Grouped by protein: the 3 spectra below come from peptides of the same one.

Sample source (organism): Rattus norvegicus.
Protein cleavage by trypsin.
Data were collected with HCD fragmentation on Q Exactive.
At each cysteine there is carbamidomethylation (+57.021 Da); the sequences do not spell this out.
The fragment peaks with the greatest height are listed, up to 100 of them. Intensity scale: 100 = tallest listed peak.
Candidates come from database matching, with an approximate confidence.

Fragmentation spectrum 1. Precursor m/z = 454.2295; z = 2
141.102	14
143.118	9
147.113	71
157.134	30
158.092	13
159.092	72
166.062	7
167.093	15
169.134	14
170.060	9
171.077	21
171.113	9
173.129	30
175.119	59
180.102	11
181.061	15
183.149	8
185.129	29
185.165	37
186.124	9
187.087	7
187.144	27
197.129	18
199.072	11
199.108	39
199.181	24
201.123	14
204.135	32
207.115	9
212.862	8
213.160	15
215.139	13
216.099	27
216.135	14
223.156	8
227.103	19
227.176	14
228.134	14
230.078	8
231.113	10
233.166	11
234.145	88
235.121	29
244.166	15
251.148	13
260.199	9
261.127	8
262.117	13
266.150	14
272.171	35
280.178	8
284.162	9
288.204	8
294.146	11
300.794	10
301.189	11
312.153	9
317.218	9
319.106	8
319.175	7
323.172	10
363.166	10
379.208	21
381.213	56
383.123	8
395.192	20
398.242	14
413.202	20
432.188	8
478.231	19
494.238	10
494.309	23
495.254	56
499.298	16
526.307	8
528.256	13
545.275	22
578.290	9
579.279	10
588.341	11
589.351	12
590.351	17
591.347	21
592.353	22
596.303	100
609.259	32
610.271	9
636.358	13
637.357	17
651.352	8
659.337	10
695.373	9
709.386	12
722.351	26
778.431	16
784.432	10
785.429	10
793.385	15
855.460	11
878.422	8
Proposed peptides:
- [-17.0265]-QSLTNFSK	high, 99%
Peak labels: 147.11 y1, 234.15 y2, 381.21 y3, 495.25 y4, 596.30 y5, 709.39 y6, 199.07 b2, 312.15 b3, 413.20 b4, 216.14 y2-H2O, 478.23 y4-NH3, 578.29 y5-H2O, 579.28 y5-NH3, 181.06 b2-H2O, 294.15 b3-H2O, 395.19 b4-H2O, 171.08 a2, 284.16 a3, 363.17 int(TNF)

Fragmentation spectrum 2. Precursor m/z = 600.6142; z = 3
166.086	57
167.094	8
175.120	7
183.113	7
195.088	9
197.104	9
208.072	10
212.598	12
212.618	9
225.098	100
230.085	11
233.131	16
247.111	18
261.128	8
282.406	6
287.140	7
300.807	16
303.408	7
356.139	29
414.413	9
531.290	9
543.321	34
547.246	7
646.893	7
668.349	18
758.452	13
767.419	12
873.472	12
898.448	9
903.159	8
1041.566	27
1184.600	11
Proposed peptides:
- SHMPYTNAMVHEVQR	high, 99%
Peak labels: 175.12 y1, 531.29 y4, 668.35 y5, 767.42 y6, 898.45 y7, 1184.60 y10, 225.10 b2, 356.14 b3, 197.10 a2

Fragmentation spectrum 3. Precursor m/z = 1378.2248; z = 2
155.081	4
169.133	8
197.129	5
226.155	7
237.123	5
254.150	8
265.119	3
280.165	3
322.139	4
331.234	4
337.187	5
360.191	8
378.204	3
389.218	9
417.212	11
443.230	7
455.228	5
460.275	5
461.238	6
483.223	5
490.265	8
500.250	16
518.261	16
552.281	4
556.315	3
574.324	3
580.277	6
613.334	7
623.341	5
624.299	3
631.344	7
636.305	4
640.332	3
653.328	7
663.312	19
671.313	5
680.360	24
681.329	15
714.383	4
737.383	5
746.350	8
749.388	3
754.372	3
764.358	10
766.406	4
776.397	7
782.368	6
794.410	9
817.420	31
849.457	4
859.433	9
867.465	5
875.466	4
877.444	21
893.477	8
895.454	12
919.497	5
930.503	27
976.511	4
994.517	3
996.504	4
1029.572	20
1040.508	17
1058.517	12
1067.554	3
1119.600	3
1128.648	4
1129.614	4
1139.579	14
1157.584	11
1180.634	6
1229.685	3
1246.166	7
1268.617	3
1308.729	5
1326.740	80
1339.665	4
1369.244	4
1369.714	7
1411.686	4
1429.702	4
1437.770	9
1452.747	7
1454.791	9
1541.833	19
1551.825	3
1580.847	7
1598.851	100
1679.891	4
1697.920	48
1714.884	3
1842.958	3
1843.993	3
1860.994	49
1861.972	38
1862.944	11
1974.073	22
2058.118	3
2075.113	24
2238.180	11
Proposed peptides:
- TYGPVYTLYVGSQPTVVLHGYEALK	high, 99%
Peak labels: 331.23 y3, 460.28 y4, 623.34 y5, 680.36 y6, 817.42 y7, 930.50 y8, 1029.57 y9, 1128.65 y10, 1229.69 y11, 1326.74 y12, 1454.79 y13, 1541.83 y14, 1598.85 y15, 1697.92 y16, 849.46 y16++, 1860.99 y17, 1974.07 y18, 2075.11 y19, 2238.18 y20, 1119.60 y20++, 1246.17 y23++, 265.12 b2, 322.14 b3, 518.26 b5, 681.33 b6, 782.37 b7, 895.45 b8, 1058.52 b9, 1157.58 b10, 1429.70 b13, 1308.73 y12-H2O, 1437.77 y13-NH3, 1580.85 y15-H2O, 1679.89 y16-H2O, 1842.96 y17-H2O, 500.25 b5-H2O, 663.31 b6-H2O, 764.36 b7-H2O, 877.44 b8-H2O, 1040.51 b9-H2O, 1139.58 b10-H2O, 1411.69 b13-H2O, 237.12 a2, 490.27 a5, 653.33 a6, 754.37 a7, 867.47 a8, 1369.71 precursor-NH3++, 155.08 int(GP), 169.13 int(PV-CO), 197.13 int(PV), 254.15 int(GPV), 360.19 int(PVY), 378.20 int(YTL), 417.21 int(YGPV), 461.24 int(PVYT), 574.32 int(PVYTL), 737.38 int(PVYTLY)

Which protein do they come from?
Cytochrome P450 2C13, male-specific (Cyp2c13, P20814).

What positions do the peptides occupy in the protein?
QSLTNFSK (52-59), TYGPVYTLYVGSQPTVVLHGYEALK (60-84), SHMPYTNAMVHEVQR (343-357).

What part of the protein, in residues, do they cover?
10%, that is 48 of 490 residues.